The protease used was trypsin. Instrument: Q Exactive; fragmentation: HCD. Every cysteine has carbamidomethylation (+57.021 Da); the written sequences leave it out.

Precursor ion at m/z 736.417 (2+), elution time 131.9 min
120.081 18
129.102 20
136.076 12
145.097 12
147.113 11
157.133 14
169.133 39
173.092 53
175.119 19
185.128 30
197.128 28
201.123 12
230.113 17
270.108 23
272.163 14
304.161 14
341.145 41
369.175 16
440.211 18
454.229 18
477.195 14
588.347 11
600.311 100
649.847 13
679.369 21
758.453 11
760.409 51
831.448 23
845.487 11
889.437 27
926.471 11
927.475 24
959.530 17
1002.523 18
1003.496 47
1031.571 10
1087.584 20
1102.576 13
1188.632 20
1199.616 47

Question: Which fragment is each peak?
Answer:
- y1 +R, 175.119
- y6, 588.347
- y8 +GL, 758.453
- y9 +S, 845.487
- y10 +N, 959.530
- y12 +GA, 1087.584
- y13 +T, 1188.632
- b2 +AL, 185.128
- a2, 157.133

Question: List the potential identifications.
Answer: ALVTGANSGLGLATAR
Match probability: 0.99
Competing matches: none close

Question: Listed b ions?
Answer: b2.

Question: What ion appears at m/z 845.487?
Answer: m/z 845.487 is identified as y9, representing the last 9 residues (SGLGLATAR), charge 1+.